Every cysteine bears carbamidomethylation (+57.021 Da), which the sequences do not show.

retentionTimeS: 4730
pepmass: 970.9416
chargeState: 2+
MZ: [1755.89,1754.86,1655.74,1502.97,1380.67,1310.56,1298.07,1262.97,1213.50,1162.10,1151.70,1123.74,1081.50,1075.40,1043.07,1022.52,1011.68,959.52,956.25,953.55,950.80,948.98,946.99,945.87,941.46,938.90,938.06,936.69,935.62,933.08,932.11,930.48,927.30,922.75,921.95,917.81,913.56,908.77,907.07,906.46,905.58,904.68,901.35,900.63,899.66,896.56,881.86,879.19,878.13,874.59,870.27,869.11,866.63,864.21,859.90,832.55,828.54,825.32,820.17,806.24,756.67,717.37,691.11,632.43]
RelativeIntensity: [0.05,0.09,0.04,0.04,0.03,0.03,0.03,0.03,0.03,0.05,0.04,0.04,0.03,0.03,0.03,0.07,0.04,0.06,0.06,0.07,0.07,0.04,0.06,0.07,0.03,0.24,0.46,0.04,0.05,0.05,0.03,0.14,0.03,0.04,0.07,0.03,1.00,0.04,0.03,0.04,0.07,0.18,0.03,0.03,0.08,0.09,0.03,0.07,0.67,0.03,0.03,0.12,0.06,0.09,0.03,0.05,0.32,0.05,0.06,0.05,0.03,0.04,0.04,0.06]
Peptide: AATPPNPS(ph)NPADSAGNLVAP - tentative, 45%; else AAT(ph)PPNPSNPADSAGNLVAP - tentative, 40%
Protein match: BAG family molecular chaperone regulator 3 (Bag3, Q9JLV1)
Precursor neutral mass: 1939.869 Da
Peak annotations for the first candidate: {"632.43": "b(7)-NH3", "825.32": "y(9)-H2O", "832.55": "b(9)-H3PO4", "896.56": "y(10)-H2O", "930.48": "b(9)", "1081.50": "b(11)-NH3", "1213.50": "b(12)", "1655.74": "b(17)", "1754.86": "b(18)", "1755.89": "b(18) 13C"}

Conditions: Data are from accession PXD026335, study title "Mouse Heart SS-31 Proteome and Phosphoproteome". organism=Mus musculus. Experimental condition: material: heart; extract: phosphopeptide enrichment (Fe-IMAC); method: LTQ Orbitrap Velos, CID ion trap MS/MS. Protease for the digest: trypsin. Fragmented by CID. Fragments were measured at unit resolution, so match them within 0.5 m/z.